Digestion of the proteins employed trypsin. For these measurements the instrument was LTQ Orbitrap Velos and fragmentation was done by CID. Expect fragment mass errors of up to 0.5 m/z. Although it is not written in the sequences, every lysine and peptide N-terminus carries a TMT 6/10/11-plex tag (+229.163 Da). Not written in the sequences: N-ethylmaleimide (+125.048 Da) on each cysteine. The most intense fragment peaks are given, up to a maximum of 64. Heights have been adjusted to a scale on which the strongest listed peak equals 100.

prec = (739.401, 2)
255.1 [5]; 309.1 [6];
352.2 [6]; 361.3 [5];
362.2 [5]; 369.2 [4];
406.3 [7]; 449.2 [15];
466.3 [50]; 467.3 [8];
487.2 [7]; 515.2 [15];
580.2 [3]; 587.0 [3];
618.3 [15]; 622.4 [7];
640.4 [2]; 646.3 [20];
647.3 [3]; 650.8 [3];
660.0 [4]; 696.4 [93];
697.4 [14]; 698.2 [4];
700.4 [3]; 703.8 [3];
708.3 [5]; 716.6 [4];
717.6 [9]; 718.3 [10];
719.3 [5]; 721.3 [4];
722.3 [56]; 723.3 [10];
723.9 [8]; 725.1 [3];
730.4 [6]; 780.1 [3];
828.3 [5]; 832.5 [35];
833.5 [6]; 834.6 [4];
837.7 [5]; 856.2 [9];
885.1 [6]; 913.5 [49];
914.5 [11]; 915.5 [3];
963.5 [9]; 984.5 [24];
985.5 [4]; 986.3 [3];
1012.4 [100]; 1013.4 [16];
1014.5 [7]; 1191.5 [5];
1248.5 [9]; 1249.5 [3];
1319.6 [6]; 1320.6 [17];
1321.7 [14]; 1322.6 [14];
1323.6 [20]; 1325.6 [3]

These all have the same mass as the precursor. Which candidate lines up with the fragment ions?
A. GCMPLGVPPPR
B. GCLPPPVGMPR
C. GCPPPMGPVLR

A, peptide GCMPLGVPPPR. b and y ions that find a matching peak: 11 for A, 4 for B and 3 for C.

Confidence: almost certain, 99%
Peaks accounted for:
  369.2 y3
  466.3 y4
  622.4 y6
  832.5 y8
  963.5 y9
  1191.5 y10
  515.2 b2
  646.3 b3
  913.5 b6
  1012.4 b7
  255.1 y2-NH3
  352.2 y3-NH3
  449.2 y4-NH3
  718.3 y7-NH3
  487.2 a2
  618.3 a3
  984.5 a7
  730.4 precursor-H2O++
  467.3 y4 isotope
  647.3 b3 isotope
  719.3 y7-NH3 isotope
  833.5 y8 isotope
  914.5 b6 isotope
  1013.4 b7 isotope